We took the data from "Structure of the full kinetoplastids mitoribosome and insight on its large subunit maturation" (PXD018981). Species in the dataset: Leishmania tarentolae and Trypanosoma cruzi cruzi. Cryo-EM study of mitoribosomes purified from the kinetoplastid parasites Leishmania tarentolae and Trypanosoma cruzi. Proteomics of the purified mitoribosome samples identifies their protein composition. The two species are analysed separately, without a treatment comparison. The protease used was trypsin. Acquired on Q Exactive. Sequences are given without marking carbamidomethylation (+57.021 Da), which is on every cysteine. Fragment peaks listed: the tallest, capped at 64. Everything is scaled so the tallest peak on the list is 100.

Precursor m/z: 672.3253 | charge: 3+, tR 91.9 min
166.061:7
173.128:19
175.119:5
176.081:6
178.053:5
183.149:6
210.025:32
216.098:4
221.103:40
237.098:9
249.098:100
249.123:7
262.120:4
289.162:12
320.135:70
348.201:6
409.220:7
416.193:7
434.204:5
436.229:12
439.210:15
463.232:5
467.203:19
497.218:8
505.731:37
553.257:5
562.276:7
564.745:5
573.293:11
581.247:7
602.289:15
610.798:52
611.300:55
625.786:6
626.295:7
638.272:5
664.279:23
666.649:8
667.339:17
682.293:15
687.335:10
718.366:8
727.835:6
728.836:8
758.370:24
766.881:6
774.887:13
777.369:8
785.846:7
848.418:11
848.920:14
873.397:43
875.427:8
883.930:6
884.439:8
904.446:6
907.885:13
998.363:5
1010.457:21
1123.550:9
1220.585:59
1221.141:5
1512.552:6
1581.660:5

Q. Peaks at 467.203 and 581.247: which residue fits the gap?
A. Measured gap 114.044 versus residue mass 114.043: a match to asparagine (N).

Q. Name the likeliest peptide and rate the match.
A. [-17.0265]-QHAFNTLPLHDANHFGGR
Match probability: 0.99

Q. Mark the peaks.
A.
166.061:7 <?>
173.128:19 <?>
175.119:5 <y1>
176.081:6 <?>
178.053:5 <?>
183.149:6 <?>
210.025:32 <?>
216.098:4 <internal NT>
221.103:40 <a2>
237.098:9 <?>
249.098:100 <b2>
249.123:7 <?>
262.120:4 <internal FN>
289.162:12 <y3>
320.135:70 <b3>
348.201:6 <internal PLH>
409.220:7 <?>
416.193:7 <?>
434.204:5 <internal AFNT>
436.229:12 <y4>
439.210:15 <a4>
463.232:5 <internal PLHD>
467.203:19 <b4>
497.218:8 <y9-NH3²⁺>
505.731:37 <y9²⁺>
553.257:5 <?>
562.276:7 <y10²⁺>
564.745:5 <?>
573.293:11 <y5>
581.247:7 <b5>
602.289:15 <y11-NH3²⁺>
610.798:52 <y11²⁺>
611.300:55 <y11²⁺+i>
625.786:6 <?>
626.295:7 <?>
638.272:5 <?>
664.279:23 <b6-H2O>
666.649:8 <precursor-NH3³⁺>
667.339:17 <y12²⁺>
682.293:15 <b6>
687.335:10 <y6>
718.366:8 <?>
727.835:6 <?>
728.836:8 <?>
758.370:24 <y7>
766.881:6 <?>
774.887:13 <y14²⁺>
777.369:8 <b7-H2O>
785.846:7 <?>
848.418:11 <y15²⁺>
848.920:14 <y15²⁺+i>
873.397:43 <y8>
875.427:8 <y16-NH3²⁺>
883.930:6 <y16²⁺>
884.439:8 <y16²⁺+i>
904.446:6 <?>
907.885:13 <?>
998.363:5 <?>
1010.457:21 <y9>
1123.550:9 <y10>
1220.585:59 <y11>
1221.141:5 <?>
1512.552:6 <?>
1581.660:5 <?>

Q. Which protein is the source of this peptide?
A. Uncharacterized protein (C4B63_21g41, A0A2V2VGP1, Trypanosoma cruzi), residues 42 to 59 (shared; other genes: 2).

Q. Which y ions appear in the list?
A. y1, y3, y4, y5, y6, y7, y8, y9, y10, y11, y12, y14, y15 and y16.

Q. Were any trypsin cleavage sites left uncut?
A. Zero.